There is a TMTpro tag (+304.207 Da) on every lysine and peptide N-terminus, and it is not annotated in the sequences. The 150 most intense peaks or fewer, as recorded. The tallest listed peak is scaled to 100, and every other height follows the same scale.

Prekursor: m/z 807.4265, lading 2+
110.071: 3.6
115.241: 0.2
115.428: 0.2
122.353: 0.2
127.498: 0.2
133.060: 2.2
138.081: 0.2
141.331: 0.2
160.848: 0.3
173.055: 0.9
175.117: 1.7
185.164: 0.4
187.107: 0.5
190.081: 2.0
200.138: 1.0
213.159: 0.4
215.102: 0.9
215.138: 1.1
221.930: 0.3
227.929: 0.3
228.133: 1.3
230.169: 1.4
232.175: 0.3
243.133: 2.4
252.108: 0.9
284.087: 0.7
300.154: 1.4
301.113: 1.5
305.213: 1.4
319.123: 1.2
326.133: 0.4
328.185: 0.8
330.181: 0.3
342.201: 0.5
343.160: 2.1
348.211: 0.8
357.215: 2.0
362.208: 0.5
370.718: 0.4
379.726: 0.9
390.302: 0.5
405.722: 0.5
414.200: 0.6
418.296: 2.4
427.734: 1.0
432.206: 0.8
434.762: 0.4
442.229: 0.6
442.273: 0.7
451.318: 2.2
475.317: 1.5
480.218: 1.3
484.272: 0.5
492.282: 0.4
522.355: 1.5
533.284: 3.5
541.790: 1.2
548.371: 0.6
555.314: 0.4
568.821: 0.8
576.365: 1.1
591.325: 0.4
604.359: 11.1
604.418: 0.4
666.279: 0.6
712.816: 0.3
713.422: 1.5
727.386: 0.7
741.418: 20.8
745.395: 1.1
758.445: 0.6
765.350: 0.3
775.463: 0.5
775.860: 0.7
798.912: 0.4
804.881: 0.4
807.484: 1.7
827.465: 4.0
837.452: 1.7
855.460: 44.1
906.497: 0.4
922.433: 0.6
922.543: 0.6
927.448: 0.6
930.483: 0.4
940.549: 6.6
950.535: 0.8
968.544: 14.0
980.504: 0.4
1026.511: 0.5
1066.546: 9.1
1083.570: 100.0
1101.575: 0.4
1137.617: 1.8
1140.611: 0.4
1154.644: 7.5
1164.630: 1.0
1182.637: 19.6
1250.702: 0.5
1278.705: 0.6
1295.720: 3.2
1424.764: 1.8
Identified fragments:
- 190.081: y2
- 319.123: y3
- 432.206: y4
- 418.296: b1
- 475.317: b2
- 604.359: b3
- 741.418: b4
- 855.460: b5
- 968.544: b6
- 1083.570: b7
- 1182.637: b8
- 1295.720: b9
- 1424.764: b10
- 173.055: y2-NH3
- 301.113: y3-H2O
- 414.200: y4-H2O
- 837.452: b5-H2O
- 950.535: b6-H2O
- 1066.546: b7-NH3
- 533.284: b7-H2O(2+)
- 1164.630: b8-H2O
- 1278.705: b9-NH3
- 390.302: a1
- 576.365: a3
- 713.422: a4
- 827.465: a5
- 940.549: a6
- 1154.644: a8
- 798.912: parent-NH3(2+)
- 185.164: internal-VL-CO
- 187.107: internal-DV-CO
- 200.138: internal-NI-CO
- 213.159: internal-VL
- 215.102: internal-DV
- 215.138: internal-LE-CO
- 228.133: internal-NI
- 243.133: internal-LE
- 252.108: internal-HN
- 300.154: internal-LEG
- 328.185: internal-IDV
- 342.201: internal-VLE
- 343.160: internal-NID
- 442.229: internal-NIDV
- 480.218: internal-HNID
- 110.071: immonium H
- 305.213: whole tag
Ranking:
1) LGEHNIDVLEGN, probability 99%
PTMs: only the fixed ones
Formula: C63[13C]7H113N17[15N]2O24
Mass error: +0.2 ppm
Bond coverage: 10 of 11
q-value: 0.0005
From protein: Trypsin (P00761)
Residues: 58-69
Organism: Sus scrofa
Measured neutral mass: 1612.838 Da
Residues the ladder does not order: G11-N12

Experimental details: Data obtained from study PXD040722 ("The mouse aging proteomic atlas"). Taxon: Mus musculus. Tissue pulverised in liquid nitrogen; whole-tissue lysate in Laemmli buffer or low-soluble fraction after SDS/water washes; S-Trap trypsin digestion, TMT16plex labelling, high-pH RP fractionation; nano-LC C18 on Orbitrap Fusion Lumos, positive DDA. The sample: strain: C57BL/6J; genotype: wild type; mixed in run: ages 6, 15, 24 and 30 months. Digestion: trypsin. Source instrument: Orbitrap Fusion Lumos.